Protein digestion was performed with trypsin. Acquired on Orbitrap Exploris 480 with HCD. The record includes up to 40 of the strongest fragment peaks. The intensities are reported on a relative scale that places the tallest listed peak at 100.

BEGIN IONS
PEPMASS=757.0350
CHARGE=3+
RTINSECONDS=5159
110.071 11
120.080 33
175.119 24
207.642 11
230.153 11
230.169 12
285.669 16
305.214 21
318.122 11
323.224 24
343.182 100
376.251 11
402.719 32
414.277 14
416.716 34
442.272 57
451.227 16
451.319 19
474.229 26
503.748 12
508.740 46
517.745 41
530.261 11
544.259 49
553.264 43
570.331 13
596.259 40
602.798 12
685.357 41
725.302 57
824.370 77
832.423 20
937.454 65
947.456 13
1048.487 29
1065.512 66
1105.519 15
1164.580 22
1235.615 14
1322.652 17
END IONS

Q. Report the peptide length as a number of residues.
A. It contains 16 residues.

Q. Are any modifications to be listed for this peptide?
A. Yes. Mods: a TMTpro tag on the N-terminus, deamidation on N5 and carbamidomethylation on C15.

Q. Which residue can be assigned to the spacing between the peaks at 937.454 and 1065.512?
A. Measured gap 128.058 versus residue mass 128.059: a match to glutamine (Q).

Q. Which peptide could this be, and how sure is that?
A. [+304.2071]-HQDFN[+0.9840]SAVQLVENFC[+57.0215]R, very high, 99%

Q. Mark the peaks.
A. b3^2 = 343.182, y6 = 824.370, y8 = 1065.512, y7 = 937.454, y5 = 725.302, b1 = 442.272, b7-H2O^2 = 544.259, b6-H2O^2 = 508.740, b7^2 = 553.264, b6^2 = 517.745, b3 = 685.357, y4 = 596.259, b4^2 = 416.716, immonium F = 120.080, y8-NH3 = 1048.487, b5^2 = 474.229, y1 = 175.119, y9 = 1164.580, intact tag = 305.214, b4 = 832.423, y11 = 1322.652, b2^2 = 285.669, b7 = 1105.519, y10 = 1235.615, a1 = 414.277, b2 = 570.331, b5 = 947.456, b8^2 = 602.798, y2-NH3 = 318.122, immonium H = 110.071

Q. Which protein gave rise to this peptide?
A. Prothrombin (F2, P00734), residues 248 to 263.

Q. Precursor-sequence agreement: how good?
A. Compared with the calculated m/z (757.0379), the error amounts to -3.8 ppm.

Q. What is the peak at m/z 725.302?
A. The identity of the m/z 725.302 peak is y5: the last 5 residues (ENFCR), charge 1+.

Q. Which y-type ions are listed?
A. y1, y4, y5, y6, y7, y8, y9, y10 and y11.